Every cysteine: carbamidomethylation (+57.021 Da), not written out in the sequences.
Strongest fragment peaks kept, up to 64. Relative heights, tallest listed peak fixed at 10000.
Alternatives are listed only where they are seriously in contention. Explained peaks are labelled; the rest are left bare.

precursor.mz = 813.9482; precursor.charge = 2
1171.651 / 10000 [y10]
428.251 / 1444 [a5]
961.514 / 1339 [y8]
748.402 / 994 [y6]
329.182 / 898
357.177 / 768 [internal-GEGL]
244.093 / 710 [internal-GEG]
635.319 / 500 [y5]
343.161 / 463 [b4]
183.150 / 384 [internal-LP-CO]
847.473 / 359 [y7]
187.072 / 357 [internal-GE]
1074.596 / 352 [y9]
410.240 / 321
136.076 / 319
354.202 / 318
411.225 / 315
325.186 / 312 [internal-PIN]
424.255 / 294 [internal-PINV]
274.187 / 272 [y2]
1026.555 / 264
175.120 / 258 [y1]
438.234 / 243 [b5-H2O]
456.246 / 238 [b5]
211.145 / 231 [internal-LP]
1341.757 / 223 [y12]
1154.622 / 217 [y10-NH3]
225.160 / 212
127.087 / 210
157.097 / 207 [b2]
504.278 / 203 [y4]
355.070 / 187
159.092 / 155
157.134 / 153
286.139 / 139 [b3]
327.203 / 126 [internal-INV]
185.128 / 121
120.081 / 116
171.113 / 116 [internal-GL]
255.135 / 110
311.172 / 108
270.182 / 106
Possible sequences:
1. VGEGLPINVIMTEVR | confident
Theoretical neutral mass: 1625.8811 Da
Precursor error: +0.5 ppm
Intensity explained: 84%
Backbone bonds with an ion: 12 of 14
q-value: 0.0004

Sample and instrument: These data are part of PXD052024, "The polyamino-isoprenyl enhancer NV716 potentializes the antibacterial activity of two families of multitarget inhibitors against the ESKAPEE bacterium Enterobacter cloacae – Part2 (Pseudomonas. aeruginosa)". The sample is from Pseudomonas aeruginosa BWHPSA046. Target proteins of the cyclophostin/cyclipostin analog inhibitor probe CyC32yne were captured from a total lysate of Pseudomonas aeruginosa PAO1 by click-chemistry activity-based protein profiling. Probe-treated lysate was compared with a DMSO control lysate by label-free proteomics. Experimental condition: strain: PAO1; material: total cell lysate; extract: streptavidin enrichment of desthiobiotin-clicked proteins. Protease used: trypsin. What were the spectra measured on? Q Exactive Plus. The software merged each recognised isotope cluster into one peak at charge 1.